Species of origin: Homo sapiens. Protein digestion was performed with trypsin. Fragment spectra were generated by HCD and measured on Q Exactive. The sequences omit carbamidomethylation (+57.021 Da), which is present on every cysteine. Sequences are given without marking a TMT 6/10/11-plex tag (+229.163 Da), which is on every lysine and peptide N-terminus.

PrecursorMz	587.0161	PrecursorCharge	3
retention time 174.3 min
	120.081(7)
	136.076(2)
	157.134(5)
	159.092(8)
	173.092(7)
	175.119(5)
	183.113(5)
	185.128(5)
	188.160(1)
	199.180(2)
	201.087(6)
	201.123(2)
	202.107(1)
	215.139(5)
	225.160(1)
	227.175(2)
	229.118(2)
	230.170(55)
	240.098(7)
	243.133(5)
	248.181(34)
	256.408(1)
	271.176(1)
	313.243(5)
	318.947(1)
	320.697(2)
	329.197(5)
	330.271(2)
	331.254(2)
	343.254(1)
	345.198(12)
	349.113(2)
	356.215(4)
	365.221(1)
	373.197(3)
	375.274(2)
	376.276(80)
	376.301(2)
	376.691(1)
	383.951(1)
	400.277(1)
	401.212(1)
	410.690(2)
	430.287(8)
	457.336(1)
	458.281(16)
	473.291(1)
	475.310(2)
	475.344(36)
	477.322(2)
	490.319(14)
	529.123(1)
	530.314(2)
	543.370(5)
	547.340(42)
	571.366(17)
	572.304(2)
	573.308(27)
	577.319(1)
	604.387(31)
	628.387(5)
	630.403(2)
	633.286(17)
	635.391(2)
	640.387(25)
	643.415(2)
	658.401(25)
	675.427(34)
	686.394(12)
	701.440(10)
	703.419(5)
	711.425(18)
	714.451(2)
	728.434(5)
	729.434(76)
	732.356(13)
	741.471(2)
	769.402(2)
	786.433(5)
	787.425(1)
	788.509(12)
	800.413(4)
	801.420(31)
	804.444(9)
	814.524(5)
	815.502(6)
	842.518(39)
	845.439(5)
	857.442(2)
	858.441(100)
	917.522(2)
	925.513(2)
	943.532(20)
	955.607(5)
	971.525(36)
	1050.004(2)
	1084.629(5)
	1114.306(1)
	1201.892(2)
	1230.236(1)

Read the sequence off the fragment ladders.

At charge 3+, a precursor m/z of 587.0161 gives a neutral mass of 1758.026 Da.

The y ions, taken from the C-terminus, build up from water plus a proton (19.018):
y1 376.276: +357.258 = K(+229.16)
y2 490.319: +114.043 = N
y3 547.340: +57.021 = G
y5 804.444: +257.104 = a gap consistent with A + W, or E + Q
y6 917.522: +113.078 = L/I
Mass difference, last y ion to MH+: 841.51 = a gap (residues unknown)

b series, N-terminal residue first, counted from a proton (1.007):
b1 345.198: +344.191 = D with the terminal +229.16
b2 458.281: +113.083 = L/I
b3 571.366: +113.085 = L/I
b4 658.401: +87.035 = S
b5 729.434: +71.033 = A
b6 842.518: +113.084 = L/I
b7 955.607: +113.089 = L/I

Sequence with mass gaps: DLLSALL<257.104>GNK. L is written for L/I.

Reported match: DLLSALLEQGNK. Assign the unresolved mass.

257.104 Da is EQ, whose residues add up to 257.101.
Whole peptide: calculated 1758.029 Da, measured 1758.026.

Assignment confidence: 0.99
Annotation: 376.276 (y1) | 729.434 (b5) | 230.170 (tag ion) | 547.340 (y3) | 842.518 (b6) | 640.387 (b4-18) | 658.401 (b4) | 711.425 (b5-18) | 571.366 (b3) | 458.281 (b2) | 490.319 (y2) | 345.198 (b1) | 701.440 (a5) | 804.444 (y5) | 430.287 (a2) | 814.524 (a6) | 786.433 (y5-18) | 955.607 (b7) | 543.370 (a3) | 356.215 (internal LLE) | 630.403 (a4) | 917.522 (y6) | 530.314 (y3-17) | 473.291 (y2-17)